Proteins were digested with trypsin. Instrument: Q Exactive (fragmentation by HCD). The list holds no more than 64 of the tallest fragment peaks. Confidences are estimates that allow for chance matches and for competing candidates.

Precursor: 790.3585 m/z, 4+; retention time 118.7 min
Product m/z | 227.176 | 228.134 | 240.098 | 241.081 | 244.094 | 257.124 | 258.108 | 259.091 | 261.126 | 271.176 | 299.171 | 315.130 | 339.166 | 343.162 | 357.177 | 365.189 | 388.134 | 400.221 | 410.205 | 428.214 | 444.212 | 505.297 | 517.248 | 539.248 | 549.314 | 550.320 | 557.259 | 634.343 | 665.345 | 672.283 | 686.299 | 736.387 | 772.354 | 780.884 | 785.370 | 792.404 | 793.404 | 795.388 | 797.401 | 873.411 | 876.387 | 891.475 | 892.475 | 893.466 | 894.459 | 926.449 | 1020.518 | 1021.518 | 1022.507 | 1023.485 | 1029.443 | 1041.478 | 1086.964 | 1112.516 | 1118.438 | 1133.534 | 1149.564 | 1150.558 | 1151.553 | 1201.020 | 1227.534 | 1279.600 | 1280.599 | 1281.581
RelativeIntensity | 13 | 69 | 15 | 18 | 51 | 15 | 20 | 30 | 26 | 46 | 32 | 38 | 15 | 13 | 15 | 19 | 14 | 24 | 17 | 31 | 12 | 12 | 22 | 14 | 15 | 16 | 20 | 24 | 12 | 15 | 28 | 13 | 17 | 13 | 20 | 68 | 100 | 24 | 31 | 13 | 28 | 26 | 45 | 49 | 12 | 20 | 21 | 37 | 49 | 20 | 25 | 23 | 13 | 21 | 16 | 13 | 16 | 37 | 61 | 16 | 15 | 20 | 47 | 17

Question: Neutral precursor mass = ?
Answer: 3157.405 Da, where the mass equals 4 times (m/z − 1.00728).

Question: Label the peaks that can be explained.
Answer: 505.30 is y4, 634.34 is y5 +E, 797.40 is y6 +Y, 926.45 is y7 +E, 1041.48 is y8 +D, 1112.52 is y9 +A, 1227.53 is y10 +D, 1086.96 is y17 2+, 1201.02 is y19 2+ +DL, 261.13 is b2 +LM[+15.9949], 517.25 is b4 +QQ, 873.41 is b7 +LQD, 772.35 is b12-NH3 2+

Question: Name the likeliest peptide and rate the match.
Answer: LM[+15.9949]QQLQDLEEC[+57.0215]REELDADEYEETKK [0.99]

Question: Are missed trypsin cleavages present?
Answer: The missed-cleavage count is 2, with no cut after R12 and K24.

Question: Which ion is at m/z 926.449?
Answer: The peak at m/z 926.449 is y7: the last 7 residues (EYEETKK), charge 1+.

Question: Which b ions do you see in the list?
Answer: b2, b4 and b7.